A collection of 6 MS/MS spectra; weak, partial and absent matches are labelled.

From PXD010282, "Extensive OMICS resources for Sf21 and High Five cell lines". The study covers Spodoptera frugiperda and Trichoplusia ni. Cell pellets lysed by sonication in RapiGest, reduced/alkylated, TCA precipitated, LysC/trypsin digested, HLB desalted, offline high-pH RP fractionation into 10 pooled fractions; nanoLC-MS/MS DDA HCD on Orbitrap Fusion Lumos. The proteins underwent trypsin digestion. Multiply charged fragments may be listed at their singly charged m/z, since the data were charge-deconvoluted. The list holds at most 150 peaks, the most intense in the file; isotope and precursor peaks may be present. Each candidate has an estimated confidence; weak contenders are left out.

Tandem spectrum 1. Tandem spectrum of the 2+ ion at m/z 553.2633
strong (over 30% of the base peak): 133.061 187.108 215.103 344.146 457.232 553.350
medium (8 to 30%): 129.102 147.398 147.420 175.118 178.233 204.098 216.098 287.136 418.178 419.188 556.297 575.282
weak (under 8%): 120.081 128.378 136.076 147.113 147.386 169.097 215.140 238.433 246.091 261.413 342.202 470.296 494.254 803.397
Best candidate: DVEIVMSQAN (confidence 0.99)
Explained peaks: 344.146 = b3+ | 187.108 = a2+ | 133.061 = y1+ | 457.232 = b4+ | 215.103 = b2+ | 556.297 = b5+ | 204.098 = y2+ | 216.098 = int SQ | 287.136 = int SQA | 419.188 = y4+ | 418.178 = int MSQA | 342.202 = int VEI

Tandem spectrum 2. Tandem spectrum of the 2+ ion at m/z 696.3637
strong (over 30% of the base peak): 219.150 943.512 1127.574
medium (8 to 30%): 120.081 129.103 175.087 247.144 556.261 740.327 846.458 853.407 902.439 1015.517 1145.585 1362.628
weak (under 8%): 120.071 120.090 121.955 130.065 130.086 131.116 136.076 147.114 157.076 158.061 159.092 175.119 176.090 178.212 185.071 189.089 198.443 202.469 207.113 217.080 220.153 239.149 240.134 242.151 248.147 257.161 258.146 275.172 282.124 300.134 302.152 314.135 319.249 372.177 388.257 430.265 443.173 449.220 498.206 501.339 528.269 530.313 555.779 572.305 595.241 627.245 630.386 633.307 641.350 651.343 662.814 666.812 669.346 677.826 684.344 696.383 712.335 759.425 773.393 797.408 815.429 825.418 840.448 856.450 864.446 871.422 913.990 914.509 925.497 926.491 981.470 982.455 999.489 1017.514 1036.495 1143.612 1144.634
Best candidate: FVW(ox)PSEELLQK (confidence 0.90)
Explained peaks: 1127.574 = y9-H2O+ | 943.512 = y8+ | 219.150 = a2+ | 120.081 = imm(F) | 1145.585 = y9+ | 556.261 = int PSEEL | 129.103 = y1-H2O+ | 846.458 = y7+ | 247.144 = b2+ | 220.153 = a2+ iso1 | 147.114 = y1+ | 669.346 = int PSEELL | 275.172 = y2+ | 388.257 = y3+ | 501.339 = y4+ | 258.146 = y2-NH3+ | 630.386 = y5+ | 257.161 = y2-H2O+ | 449.220 = b3+ | 300.134 = int W(ox)P | 759.425 = y6+ | 130.086 = y1-NH3+ | 302.152 = int VW(ox) | 314.135 = int PSE | 926.491 = y8-NH3+ | 633.307 = b5+ | 925.497 = y8-H2O+ | 242.151 = int LQ | 248.147 = b2+ iso1 | 372.177 = int EEL | 159.092 = imm(W)

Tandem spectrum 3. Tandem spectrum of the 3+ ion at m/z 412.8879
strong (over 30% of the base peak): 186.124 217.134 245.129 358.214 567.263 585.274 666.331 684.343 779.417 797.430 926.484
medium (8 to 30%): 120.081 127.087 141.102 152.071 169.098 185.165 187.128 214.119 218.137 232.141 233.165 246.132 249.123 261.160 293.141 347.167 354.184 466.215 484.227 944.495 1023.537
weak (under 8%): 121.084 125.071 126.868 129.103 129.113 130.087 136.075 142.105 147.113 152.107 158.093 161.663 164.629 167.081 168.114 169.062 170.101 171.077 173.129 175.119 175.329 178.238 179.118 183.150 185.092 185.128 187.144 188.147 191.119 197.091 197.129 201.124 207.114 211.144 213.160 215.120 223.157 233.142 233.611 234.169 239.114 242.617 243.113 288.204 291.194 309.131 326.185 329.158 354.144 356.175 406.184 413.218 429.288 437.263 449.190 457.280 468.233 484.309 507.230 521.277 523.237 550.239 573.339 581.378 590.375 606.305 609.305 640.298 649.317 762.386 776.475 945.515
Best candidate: no reliable match

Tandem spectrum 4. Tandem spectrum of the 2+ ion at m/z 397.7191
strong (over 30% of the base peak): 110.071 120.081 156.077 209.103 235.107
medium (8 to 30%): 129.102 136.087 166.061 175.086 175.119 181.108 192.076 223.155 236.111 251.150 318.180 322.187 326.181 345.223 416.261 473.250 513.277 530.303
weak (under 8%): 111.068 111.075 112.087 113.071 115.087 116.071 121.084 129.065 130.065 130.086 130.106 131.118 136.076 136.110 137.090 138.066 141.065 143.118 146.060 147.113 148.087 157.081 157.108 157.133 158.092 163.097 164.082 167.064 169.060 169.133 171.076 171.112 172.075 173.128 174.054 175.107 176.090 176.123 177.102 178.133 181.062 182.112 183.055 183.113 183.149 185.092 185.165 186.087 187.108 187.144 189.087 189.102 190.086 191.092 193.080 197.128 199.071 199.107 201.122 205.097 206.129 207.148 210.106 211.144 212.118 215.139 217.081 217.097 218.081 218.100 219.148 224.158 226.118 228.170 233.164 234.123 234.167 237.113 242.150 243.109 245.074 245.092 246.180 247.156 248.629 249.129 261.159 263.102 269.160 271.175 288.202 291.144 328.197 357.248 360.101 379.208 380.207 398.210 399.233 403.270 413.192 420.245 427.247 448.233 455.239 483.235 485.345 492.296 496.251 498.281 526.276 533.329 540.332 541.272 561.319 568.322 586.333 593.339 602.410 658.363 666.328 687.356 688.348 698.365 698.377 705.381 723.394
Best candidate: AHIFGLH (confidence 0.99)
Explained peaks: 156.077 = y1+ | 110.071 = imm(H) | 209.103 = b2+ | 120.081 = imm(F) | 181.108 = a2+ | 318.180 = int IFG | 473.250 = y4+ | 251.150 = y2-H2O+ | 326.181 = y3+ | 322.187 = b3+ | 269.160 = y2+ | 586.333 = y5+ | 723.394 = y6+ | 233.164 = int IF-CO | 261.159 = int IF | 210.106 = b2+ iso1 | 157.081 = y1+ iso1 | 143.118 = int GL-CO | 455.239 = y4-H2O+ | 111.075 = imm(H) iso1 | 121.084 = imm(F) iso1 | 526.276 = b5+ | 138.066 = y1-H2O+ | 171.112 = int GL | 182.112 = a2+ iso1 | 498.281 = a5+ | 205.097 = int FG | 191.092 = b2-H2O+ | 234.167 = int IF-CO iso1 | 177.102 = int FG-CO

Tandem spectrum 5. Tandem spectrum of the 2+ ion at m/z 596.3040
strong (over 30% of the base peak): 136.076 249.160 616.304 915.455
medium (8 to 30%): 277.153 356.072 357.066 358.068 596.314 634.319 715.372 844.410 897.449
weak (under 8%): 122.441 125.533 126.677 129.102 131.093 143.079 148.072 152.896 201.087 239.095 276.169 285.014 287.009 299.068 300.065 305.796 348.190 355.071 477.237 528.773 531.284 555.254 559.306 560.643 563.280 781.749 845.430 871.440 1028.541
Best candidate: unassigned

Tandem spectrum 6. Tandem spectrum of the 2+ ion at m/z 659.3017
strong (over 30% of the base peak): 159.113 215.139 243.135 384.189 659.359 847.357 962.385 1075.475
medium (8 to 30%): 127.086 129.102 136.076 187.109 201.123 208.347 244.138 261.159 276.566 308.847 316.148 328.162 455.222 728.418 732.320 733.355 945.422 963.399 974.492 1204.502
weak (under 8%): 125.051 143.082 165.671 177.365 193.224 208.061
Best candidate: IEIDN(deam)NYAHDL (confidence 0.75) / IEIDNN(deam)YAHDL (confidence 0.25)
The doubt is over which residue is modified.
Explained peaks (top candidate): 243.135 = b2+ | 1075.475 = y9+ | 215.139 = a2+ | 384.189 = y3+ | 962.385 = y8+ | 847.357 = y7+ | 1204.502 = y10+ | 455.222 = y4+ | 732.320 = y6+ | 244.138 = b2+ iso1 | 136.076 = imm(Y)